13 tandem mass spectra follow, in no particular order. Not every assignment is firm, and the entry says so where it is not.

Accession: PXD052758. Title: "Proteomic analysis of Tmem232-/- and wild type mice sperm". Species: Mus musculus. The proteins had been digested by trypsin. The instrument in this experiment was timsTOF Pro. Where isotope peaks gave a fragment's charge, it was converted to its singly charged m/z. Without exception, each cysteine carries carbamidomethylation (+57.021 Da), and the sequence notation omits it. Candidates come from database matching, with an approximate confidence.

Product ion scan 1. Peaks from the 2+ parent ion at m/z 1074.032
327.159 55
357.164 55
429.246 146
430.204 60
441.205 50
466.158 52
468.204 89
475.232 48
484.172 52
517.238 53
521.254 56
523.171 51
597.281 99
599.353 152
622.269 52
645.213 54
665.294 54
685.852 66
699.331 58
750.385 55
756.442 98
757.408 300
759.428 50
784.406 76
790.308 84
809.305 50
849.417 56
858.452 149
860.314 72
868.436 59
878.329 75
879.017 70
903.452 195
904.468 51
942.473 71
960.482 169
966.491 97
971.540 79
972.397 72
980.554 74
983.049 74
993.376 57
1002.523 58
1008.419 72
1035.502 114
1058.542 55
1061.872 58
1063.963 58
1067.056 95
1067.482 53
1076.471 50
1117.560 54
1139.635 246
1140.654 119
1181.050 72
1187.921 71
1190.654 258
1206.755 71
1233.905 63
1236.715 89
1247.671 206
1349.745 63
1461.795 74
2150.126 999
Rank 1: SEQGNEYSLPALTPGLDEVK
Probability: 60%
Explained peaks: y7 (757.408), b7-H2O (790.308), y8 (858.452), b8-NH3 (878.329), y9 (971.540), b9 (1008.419), y11 (1139.635)

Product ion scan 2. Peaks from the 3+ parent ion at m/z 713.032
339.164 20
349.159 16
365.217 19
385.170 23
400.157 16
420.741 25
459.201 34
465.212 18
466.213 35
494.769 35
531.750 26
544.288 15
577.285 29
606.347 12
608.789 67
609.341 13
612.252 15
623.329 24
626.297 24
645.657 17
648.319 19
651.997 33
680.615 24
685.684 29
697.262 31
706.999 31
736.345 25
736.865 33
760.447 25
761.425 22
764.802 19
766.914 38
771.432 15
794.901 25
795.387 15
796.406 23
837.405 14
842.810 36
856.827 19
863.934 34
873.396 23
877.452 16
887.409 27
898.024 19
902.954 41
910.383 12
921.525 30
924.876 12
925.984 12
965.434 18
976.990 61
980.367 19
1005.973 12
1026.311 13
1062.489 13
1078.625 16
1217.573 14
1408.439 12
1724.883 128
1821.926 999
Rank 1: ALMPPVKPSPGPETSAVEDSK
Probability: 90%
Calculated mass: 2136.0773 Da
Explained peaks: internal PSPG (339.164), internal GPET (385.170), y10^2 (531.750), y5 (577.285), y12^2 (608.789), b6 (609.341), y6 (648.319), b15-NH3^2 (736.865), y18-NH3^2 (902.954), b9 (921.525), y9 (965.434), y19^2 (976.990), y10 (1062.489), y17 (1724.883), y18 (1821.926)

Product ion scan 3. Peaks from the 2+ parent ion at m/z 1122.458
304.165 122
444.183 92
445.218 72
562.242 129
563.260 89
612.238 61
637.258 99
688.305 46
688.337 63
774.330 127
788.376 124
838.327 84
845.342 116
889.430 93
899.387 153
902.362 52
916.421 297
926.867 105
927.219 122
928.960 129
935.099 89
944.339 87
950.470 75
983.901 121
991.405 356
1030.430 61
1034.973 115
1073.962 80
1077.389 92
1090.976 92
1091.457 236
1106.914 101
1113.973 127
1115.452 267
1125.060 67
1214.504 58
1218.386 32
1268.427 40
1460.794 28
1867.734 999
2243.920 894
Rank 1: VYNPQNAEDDM[Oxidation]IEM[Oxidation]EEER
Probability: 90%
Calculated mass: 2242.8994 Da
Explained peaks: y2 (304.165), y4 (562.242), y6-CH4SO (774.330), y6 (838.327), b8-NH3 (899.387), b8 (916.421), y16^2 (991.405), y15 (1867.734), precursor (2243.920)

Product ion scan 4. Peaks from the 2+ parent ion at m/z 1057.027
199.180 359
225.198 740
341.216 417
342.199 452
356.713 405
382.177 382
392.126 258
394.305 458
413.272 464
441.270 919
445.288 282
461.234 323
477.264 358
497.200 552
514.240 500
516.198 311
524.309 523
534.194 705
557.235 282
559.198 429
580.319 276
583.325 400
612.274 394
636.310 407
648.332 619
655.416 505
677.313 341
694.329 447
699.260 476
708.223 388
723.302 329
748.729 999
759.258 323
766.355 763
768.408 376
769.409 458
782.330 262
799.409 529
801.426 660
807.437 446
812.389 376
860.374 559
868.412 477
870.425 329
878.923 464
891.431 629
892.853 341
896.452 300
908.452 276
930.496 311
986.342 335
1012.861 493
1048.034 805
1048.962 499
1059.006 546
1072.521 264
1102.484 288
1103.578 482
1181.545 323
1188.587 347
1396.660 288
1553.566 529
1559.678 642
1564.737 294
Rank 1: IIDVIYTNPSEGYGDSLTR
Probability: 90%
Calculated mass: 2112.0375 Da
Explained peaks: a2 (199.180), b3 (342.199), b4 (441.270), y6 (648.332), y8 (868.412), precursor-H2O^2 (1048.034), y11 (1181.545), y13 (1396.660), y14 (1559.678)

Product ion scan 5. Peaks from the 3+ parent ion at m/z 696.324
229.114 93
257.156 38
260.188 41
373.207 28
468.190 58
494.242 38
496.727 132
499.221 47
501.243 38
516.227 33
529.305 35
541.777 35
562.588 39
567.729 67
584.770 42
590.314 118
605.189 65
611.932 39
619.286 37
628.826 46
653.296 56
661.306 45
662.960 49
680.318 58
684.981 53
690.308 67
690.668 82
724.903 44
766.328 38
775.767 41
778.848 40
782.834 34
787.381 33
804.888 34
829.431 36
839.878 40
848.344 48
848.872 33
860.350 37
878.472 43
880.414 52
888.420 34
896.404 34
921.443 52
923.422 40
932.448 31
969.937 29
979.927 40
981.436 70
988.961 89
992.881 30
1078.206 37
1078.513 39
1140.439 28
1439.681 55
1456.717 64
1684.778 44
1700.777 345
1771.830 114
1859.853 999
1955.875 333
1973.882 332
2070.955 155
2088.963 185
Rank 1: LDSAEDQHLVEMEDTLNK
Probability: 99%
Calculated mass: 2085.9525 Da
Explained peaks: b2 (229.114), b9-NH3^2 (496.727), b5 (516.227), y5 (590.314), b11^2 (619.286), precursor-H2O^3 (690.308), y9 (1078.513), y12-NH3 (1439.681), y12 (1456.717), y14 (1700.777), y15 (1771.830), y17-H2O (1955.875), y17 (1973.882)

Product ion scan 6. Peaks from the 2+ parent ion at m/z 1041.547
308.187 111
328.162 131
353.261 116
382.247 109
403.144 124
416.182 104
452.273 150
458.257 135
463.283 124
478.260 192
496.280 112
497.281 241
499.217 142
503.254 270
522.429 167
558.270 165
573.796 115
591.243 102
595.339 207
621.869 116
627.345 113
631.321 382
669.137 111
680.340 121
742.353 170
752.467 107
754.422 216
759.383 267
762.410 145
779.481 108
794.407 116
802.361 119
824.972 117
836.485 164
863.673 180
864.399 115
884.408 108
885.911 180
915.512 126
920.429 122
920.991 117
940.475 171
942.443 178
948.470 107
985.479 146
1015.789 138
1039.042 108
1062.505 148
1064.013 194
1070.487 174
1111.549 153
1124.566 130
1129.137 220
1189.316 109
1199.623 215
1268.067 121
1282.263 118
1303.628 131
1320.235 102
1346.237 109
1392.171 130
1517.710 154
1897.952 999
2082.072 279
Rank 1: AIPVLADVLQDTSQEPMVR
Probability: 90%
Calculated mass: 2081.0827 Da
Explained peaks: internal PVLADV (595.339), y5 (631.321), y6-NH3 (742.353), y6 (759.383), b8 (779.481), y17-H2O^2 (940.475), y9 (1062.505), y11 (1303.628), y13 (1517.710), y17 (1897.952), precursor (2082.072)

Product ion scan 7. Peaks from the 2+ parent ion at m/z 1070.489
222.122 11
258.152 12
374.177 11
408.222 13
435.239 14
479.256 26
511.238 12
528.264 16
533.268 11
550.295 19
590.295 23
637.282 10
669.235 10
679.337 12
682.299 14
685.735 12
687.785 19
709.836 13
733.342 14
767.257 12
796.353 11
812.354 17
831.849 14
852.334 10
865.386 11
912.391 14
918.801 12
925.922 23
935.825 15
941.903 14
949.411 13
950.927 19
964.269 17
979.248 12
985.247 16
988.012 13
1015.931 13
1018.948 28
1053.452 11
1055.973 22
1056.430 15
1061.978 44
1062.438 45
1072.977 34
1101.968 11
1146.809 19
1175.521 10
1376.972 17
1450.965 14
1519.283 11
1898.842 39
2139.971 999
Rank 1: NKHMNADTDYSIAEAAFNK
Probability: 90%
Calculated mass: 2138.9691 Da
Explained peaks: y3 (408.222), y4 (479.256), b4 (511.238), y5-NH3 (533.268), y5 (550.295), y6 (679.337), y7-NH3 (733.342), b8 (912.391), y17^2 (949.411), precursor-NH3^2 (1061.978), precursor (2139.971)

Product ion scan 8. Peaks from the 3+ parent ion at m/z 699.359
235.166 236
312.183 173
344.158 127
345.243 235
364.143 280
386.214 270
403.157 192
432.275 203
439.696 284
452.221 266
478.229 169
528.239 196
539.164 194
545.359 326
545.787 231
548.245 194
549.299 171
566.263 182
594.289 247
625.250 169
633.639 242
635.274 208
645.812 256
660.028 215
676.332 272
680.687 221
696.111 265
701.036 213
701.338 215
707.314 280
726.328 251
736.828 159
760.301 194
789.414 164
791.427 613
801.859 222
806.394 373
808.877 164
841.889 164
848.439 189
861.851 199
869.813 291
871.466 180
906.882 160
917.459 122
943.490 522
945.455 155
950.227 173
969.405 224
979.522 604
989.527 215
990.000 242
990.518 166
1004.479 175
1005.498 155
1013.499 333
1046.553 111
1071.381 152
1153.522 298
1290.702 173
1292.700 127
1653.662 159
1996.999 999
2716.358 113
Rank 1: VGSYVHYPTISTDMLSVVK
Probability: 99%
Calculated mass: 2095.0660 Da
Explained peaks: y3 (345.243), y4 (432.275), b8^2 (452.221), y5 (545.359), y7 (791.427), b7 (806.394), y9 (979.522), y18-H2O^2 (990.000), b9 (1004.479), y12 (1290.702), y18 (1996.999)

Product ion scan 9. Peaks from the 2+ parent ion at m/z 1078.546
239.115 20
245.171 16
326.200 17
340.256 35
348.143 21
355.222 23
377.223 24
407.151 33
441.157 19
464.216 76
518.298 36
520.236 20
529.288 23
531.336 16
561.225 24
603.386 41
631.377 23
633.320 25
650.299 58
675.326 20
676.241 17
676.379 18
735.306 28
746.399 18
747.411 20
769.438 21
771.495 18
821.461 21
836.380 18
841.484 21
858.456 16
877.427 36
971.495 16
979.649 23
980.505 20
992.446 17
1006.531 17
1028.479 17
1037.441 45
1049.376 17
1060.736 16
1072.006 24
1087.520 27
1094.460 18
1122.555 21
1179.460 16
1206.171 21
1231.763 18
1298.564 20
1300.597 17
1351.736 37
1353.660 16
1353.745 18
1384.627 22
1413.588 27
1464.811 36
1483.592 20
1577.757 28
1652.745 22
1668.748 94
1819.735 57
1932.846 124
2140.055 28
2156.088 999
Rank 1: TNMVDMITHLDDLQLIQR
Probability: 60%
Other candidates: PARSIFDGFRDFQTETIR (confidence 15%)
More than one sequence is compatible with the scan.
Explained peaks for the first candidate: b5 (561.225), y11^2 (676.379), y11 (1351.736), y12 (1464.811), precursor (2156.088)

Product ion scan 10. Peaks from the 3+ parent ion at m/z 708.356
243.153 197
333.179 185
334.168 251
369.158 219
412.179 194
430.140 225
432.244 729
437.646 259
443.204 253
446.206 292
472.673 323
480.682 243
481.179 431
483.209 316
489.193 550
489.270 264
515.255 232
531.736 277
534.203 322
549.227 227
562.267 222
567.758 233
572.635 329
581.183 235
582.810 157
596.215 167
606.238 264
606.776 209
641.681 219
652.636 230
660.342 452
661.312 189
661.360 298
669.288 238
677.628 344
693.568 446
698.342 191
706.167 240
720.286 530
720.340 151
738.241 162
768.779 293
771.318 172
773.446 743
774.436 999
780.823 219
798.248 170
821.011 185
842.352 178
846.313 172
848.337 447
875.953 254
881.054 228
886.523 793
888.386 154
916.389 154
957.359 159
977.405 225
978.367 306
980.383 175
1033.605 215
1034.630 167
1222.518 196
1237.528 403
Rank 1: NKGEMCQEIFLLIDVGEK
Probability: 90%
Calculated mass: 2122.0439 Da
Explained peaks: y3 (333.179), b4-NH3 (412.179), y4 (432.244), internal KGEM (446.206), b8-NH3^2 (480.682), b8^2 (489.193), b6 (720.286), y7 (773.446), b7 (848.337), y8 (886.523), y9 (1033.605), b10 (1237.528)

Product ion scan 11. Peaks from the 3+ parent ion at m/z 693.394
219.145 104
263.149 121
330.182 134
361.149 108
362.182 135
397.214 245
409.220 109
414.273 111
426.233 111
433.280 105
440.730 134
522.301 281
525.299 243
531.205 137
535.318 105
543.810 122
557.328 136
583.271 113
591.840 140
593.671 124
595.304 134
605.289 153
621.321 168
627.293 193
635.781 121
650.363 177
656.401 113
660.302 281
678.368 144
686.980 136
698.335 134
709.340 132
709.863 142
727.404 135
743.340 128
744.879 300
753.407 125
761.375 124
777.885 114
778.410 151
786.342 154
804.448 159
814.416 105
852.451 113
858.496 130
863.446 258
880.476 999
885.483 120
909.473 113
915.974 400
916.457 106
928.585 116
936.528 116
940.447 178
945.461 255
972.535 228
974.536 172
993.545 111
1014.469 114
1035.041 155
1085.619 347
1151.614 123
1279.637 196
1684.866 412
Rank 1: KVITDSTLNLIQLLESYK
Probability: 90%
Calculated mass: 2077.1671 Da
Explained peaks: y3 (397.214), b5 (557.328), y5-H2O (621.321), b7-H2O (727.404), b8 (858.496), y7-NH3 (863.446), y7 (880.476), b9 (972.535), b10 (1085.619)

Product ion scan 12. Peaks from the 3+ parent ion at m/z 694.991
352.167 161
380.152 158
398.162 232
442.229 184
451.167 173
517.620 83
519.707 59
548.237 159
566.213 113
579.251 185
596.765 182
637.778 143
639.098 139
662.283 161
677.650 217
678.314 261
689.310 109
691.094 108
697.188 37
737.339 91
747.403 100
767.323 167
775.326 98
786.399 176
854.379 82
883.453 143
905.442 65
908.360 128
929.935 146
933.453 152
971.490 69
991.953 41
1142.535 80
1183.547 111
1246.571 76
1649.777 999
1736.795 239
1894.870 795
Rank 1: TSSASPSQHETSPPPQTSEK
Probability: 90%
Calculated mass: 2081.9502 Da
Explained peaks: y8^2 (442.229), b11-H2O^2 (548.237), internal PSQHE (579.251), precursor-NH3^3 (689.310), b15-H2O^2 (737.339), y7 (786.399), y8 (883.453), y11-NH3 (1183.547), y15 (1649.777), y16 (1736.795), y18 (1894.870)

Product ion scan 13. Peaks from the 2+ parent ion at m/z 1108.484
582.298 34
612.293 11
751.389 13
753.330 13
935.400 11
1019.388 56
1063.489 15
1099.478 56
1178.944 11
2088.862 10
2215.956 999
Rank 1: FPSLHGDCVALPNGDDGECR
Probability: 60%
Explained peaks: b5 (582.298), y9 (1019.388), precursor-H2O^2 (1099.478), precursor (2215.956)